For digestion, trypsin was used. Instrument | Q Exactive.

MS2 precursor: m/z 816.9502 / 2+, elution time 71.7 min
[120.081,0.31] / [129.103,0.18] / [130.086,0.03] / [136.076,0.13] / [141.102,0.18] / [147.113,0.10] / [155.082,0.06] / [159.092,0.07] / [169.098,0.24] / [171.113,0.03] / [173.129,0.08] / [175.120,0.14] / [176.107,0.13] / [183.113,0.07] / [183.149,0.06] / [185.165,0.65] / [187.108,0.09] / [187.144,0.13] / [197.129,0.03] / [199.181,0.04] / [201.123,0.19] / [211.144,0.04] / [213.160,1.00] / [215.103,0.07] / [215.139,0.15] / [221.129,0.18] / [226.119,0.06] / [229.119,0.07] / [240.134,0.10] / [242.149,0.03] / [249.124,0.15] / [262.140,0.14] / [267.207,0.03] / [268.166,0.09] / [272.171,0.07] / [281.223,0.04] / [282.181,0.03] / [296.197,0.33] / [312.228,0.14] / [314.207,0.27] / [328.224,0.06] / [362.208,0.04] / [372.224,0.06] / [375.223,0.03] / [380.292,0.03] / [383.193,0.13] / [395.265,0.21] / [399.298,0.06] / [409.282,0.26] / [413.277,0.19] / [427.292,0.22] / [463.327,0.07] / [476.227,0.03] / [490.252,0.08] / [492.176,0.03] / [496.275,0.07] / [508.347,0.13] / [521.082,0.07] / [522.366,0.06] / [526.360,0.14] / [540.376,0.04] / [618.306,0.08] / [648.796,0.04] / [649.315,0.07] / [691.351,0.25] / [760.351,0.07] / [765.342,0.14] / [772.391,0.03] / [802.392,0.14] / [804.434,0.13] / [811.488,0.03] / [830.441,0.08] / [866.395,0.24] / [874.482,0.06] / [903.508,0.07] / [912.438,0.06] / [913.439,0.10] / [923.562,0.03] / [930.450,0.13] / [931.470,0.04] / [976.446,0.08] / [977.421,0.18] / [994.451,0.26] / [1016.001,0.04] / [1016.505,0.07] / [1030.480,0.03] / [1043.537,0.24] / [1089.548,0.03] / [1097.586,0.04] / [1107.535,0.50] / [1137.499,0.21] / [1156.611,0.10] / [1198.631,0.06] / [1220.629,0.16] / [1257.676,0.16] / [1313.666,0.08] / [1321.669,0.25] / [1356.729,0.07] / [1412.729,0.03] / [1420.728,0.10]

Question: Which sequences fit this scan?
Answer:
1) VLVTLLQTM(ox)QDLDK [confident]

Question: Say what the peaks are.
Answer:
* 147.113 = y1
* 262.140 = y2
* 375.223 = y3
* 490.252 = y4
* 618.306 = y5
* 765.342 = y6
* 866.395 = y7
* 994.451 = y8
* 1107.535 = y9
* 1220.629 = y10
* 1321.669 = y11
* 1420.728 = y12
* 213.160 = b2
* 312.228 = b3
* 413.277 = b4
* 526.360 = b5
* 129.103 = y1-H2O
* 130.086 = y1-NH3
* 802.392 = y7-CH4SO
* 930.450 = y8-CH4SO
* 976.446 = y8-H2O
* 977.421 = y8-NH3
* 1043.537 = y9-CH4SO
* 1257.676 = y11-CH4SO
* 1356.729 = y12-CH4SO
* 395.265 = b4-H2O
* 508.347 = b5-H2O
* 185.165 = a2
* 296.197 = int(LVT-H2O)
* 314.207 = int(LVT)
* 328.224 = int(TLL)
* 427.292 = int(LVTL)
* 492.176 = int(TM(ox)QD)
Looks chimeric with: FTPAATDSMLVDTGHVLPQGAYR (3+), giving y1 175.120, b2 249.124, y6 691.351, y7 804.434, y8 903.508, y10 1097.586, y11 1198.631, y12 1313.666, y13 1412.729